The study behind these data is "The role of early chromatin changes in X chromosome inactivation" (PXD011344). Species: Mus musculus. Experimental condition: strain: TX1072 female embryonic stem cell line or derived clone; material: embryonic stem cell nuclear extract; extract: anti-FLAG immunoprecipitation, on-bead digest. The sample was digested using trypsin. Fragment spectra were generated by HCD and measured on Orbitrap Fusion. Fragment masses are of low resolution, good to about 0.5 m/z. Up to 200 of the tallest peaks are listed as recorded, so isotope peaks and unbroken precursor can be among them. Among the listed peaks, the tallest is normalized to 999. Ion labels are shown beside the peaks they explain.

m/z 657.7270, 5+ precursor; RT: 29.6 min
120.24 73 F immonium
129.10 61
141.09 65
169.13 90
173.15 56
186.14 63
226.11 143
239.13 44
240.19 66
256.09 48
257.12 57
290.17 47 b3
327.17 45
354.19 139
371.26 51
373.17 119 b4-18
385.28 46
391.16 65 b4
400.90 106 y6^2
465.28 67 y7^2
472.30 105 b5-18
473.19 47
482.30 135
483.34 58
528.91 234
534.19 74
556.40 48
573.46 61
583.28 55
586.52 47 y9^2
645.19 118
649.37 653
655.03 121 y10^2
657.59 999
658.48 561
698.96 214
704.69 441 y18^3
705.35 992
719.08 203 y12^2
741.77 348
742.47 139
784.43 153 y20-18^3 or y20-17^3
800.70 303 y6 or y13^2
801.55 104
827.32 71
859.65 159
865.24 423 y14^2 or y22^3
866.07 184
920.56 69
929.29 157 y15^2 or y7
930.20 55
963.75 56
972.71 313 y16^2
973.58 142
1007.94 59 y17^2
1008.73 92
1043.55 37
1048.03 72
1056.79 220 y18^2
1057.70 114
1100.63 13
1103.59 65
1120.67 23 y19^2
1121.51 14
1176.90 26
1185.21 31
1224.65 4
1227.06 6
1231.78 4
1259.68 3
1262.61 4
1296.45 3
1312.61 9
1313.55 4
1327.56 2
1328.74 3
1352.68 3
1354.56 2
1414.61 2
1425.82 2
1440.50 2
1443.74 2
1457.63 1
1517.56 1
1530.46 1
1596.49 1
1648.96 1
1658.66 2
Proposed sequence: AAFTVTTPQQQPASQEYGAHLEEERSRPR (prob. 99%)
PTMs: none
Chemical formula: C140H218N44O48
Calculated monoisotopic mass: 3283.5970 Da
Share of listed intensity explained: 30%
Bonds covered: 11 of 28
Protein: Cordon-bleu (Cobl, B2RWU4)
Organism: Mus musculus
Observed mass: 3283.599 Da
Residues whose order the peaks leave open: A1-F3, V5-Q10, S14-Y17, G18-A19, L21-E22, E24-R29